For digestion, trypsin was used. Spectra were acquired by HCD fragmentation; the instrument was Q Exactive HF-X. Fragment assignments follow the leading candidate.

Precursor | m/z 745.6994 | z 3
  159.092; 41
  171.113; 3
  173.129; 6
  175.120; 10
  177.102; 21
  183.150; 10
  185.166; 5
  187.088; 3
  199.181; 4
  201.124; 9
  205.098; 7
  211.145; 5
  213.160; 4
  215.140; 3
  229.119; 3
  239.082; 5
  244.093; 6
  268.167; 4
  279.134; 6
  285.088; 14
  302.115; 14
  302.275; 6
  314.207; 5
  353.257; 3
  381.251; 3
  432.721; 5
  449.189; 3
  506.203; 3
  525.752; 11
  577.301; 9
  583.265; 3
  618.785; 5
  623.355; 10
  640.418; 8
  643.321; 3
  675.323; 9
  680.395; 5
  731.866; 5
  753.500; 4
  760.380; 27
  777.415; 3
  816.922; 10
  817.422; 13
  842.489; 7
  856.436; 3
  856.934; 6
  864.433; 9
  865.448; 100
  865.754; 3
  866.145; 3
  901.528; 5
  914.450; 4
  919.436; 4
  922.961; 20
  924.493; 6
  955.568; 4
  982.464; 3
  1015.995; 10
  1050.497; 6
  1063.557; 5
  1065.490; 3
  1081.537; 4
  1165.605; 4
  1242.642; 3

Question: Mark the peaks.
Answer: y1 +R (175.12) | y6 (864.43) | y6++ (432.72) | y8 +AD (1050.50) | y8++ (525.75) | y9++ +D (583.27) | y10++ +A (618.79) | y11++ +L (675.32) | y12++ +L (731.87) | y13++ +G (760.38) | y14++ +L (816.92) | y15++ +P (865.45) | y16++ +D (922.96) | y17++ +W (1016.00) | b2 +GF (205.10) | b4 +WD (506.20) | y15-H2O++ (856.44) | y15-NH3++ (856.93) | y16-NH3++ (914.45) | b2-H2O (187.09) | a2 (177.10) | internal LG (171.11) | internal PL-CO (183.15) | internal PL (211.15) | internal DQ (244.09) | internal PLG (268.17) | internal WD (302.12) | internal PLGL (381.25) | imm W (159.09) | y14++ iso1 (817.42)

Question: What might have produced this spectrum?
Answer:
- GFWDPLGLLADADQERFER (0.99)

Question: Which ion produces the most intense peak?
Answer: The signal at m/z 865.448 corresponds to y15++, namely the last 15 residues (PLGLLADADQERFER), charge 2+.

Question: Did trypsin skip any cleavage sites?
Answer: The count is 1, after R16.